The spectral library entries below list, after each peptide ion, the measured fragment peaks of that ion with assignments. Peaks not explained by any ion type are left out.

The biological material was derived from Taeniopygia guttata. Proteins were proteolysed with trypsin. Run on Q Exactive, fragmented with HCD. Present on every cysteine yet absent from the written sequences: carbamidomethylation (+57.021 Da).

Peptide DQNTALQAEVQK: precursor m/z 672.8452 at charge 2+
(101.071, 167) = Q immonium
(102.055, 165) = E immonium
(129.102, 999) = y1-H2O
(130.086, 496) = y1-NH3
(147.113, 793) = y1
(216.098, 281) = a2
(226.082, 138) = b2-H2O
(227.066, 166) = b2-NH3
(228.133, 141) = VQ internal
(242.149, 100) = LQ internal
(244.093, 898) = b2
(257.161, 108) = y2-H2O
(258.144, 187) = y2-NH3
(275.170, 122) = y2
(374.239, 186) = y3
(574.318, 323) = y5
(685.347, 125) = y6-NH3
(702.373, 177) = y6
(815.453, 430) = y7
(886.495, 358) = y8
(987.540, 118) = y9
(1101.576, 101) = y10
Match confidence: probable

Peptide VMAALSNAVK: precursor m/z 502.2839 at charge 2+
(72.081, 655) = V immonium
(84.081, 35) = K-NH3 immonium
(86.097, 157) = L/I immonium
(104.053, 157) = M immonium
(115.087, 28) = AA-CO internal
(129.103, 32) = y1-H2O
(130.086, 31) = y1-NH3
(143.081, 37) = AA internal
(147.113, 72) = y1
(175.090, 59) = MA-CO internal
(203.085, 71) = MA internal
(203.121, 999) = a2
(231.116, 355) = b2
(246.182, 43) = y2
(256.166, 23) = AAL internal
(273.119, 51) = SNA internal
(274.122, 57) = MAA internal
(302.153, 111) = b3
(315.167, 16) = LSN internal
(317.219, 49) = y3
(372.188, 22) = SNAV internal
(386.201, 33) = ALSN internal
(431.262, 44) = y4
(518.292, 127) = y5
(631.375, 137) = y6
(702.414, 174) = y7
(773.451, 503) = y8
(904.491, 80) = y9
Match confidence: confident

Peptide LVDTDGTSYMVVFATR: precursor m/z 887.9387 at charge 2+
(136.076, 50) = Y immonium
(175.119, 239) = y1
(185.165, 999) = a2
(189.089, 79) = TS internal
(199.071, 80) = DT-H2O internal
(213.160, 427) = b2
(217.081, 157) = DT internal
(276.167, 42) = y2
(328.187, 213) = b3
(347.201, 156) = y3
(494.271, 290) = y4
(593.342, 234) = y5
(692.408, 163) = y6
(823.450, 282) = y7
(986.517, 219) = y8
(1073.545, 404) = y9
(1174.588, 151) = y10
(1231.616, 418) = y11
(1346.648, 259) = y12
(1447.693, 139) = y13
(1562.705, 410) = y14
Match confidence: confident